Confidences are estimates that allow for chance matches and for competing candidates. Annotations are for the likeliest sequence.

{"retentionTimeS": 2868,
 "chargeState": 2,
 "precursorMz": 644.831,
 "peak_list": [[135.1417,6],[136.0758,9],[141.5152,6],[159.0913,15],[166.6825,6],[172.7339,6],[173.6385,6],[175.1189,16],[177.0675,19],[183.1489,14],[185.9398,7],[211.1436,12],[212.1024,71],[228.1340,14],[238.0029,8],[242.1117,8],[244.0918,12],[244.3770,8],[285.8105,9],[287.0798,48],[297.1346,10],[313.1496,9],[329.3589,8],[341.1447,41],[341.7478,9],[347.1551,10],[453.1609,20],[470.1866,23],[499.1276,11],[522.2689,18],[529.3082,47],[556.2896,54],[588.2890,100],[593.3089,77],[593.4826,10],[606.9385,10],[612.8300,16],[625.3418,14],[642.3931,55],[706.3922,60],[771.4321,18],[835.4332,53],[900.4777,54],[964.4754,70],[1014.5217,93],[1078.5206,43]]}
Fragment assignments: 175.1189 -> y1 +R; 522.2689 -> y4 +SLM(+15.99); 593.3089 -> y5 +A; 706.3922 -> y6 +L; 835.4332 -> y7 +E; 964.4754 -> y8 +E; 1078.5206 -> y9 +N; 588.2890 -> y10²⁺ +P; 211.1436 -> b2 +IP; 529.3082 -> y5-CH4SO; 642.3931 -> y6-CH4SO; 771.4321 -> y7-CH4SO; 900.4777 -> y8-CH4SO; 1014.5217 -> y9-CH4SO; 556.2896 -> y10-CH4SO²⁺; 183.1489 -> a2; 612.8300 -> precursor-CH4SO²⁺; 341.1447 -> internal-PNE; 470.1866 -> internal-PNEE
Top candidate: IPNEELASLM(+15.99)R
Confidence in the match: near certain, 99%
Calculated mass: 1287.6493 Da; Bond coverage: 8 of 10; Organism: Candidatus Thiodictyon; Observed mass: 1287.647 Da

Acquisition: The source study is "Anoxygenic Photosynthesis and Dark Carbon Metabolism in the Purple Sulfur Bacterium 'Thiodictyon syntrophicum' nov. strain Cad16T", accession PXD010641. The specimen is from Candidatus Thiodictyon syntrophicum str. Cad16. Recorded for this sample: strain: Cad16T; genome: GCA_002813775.1; material: cells from in situ dialysis bag culture; medium: autotrophic Pfennig's medium II; setting: Lake Cadagno chemocline, in situ. Protein digestion was performed with trypsin. Fragmentation: HCD; instrument: Q Exactive.